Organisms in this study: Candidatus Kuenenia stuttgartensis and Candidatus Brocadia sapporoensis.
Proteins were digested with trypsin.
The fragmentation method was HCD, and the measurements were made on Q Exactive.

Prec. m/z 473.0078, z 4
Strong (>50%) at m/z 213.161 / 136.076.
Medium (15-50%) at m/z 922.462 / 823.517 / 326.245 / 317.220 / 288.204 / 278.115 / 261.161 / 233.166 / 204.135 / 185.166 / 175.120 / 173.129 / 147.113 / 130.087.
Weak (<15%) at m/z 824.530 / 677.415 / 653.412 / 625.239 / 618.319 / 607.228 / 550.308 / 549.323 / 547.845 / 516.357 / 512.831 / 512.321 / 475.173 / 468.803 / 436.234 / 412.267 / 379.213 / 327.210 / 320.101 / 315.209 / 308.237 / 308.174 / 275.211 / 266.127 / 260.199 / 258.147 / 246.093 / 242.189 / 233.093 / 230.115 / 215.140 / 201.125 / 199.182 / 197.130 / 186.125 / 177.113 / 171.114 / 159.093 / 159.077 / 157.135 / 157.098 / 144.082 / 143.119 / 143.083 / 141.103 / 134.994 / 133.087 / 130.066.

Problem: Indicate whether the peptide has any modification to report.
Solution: The answer is no.

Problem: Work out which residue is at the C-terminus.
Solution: That is lysine (K).

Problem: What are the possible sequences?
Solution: YNMTDVAASLGIHQLKK (confidence 0.99)

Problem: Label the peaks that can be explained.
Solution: y1 = 147.113; y2 = 275.211; y4 = 516.357; y5 = 653.412; y5 2+ = 327.210; y7 = 823.517; y7 2+ = 412.267; y8 2+ = 468.803; y9 2+ = 512.321; y10 2+ = 547.845; b2 = 278.115; b5 = 625.239; y1-NH3 = 130.087; b5-H2O = 607.228; internal-AAS = 230.115; internal-SLG = 258.147; internal-GIH = 308.174; internal-IHQ = 379.213; internal-GIHQ = 436.234; Imm-Y = 136.076

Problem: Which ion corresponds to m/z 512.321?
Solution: That peak, m/z 512.321, is y9 2+: the last 9 residues (SLGIHQLKK), charge 2+.

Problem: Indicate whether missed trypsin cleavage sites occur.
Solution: No cut occurred after K16, so the count is 1.

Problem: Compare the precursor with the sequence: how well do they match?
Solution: Taking 473.0042 as the calculated m/z, the error equals +7.6 ppm.

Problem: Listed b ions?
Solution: b2 and b5.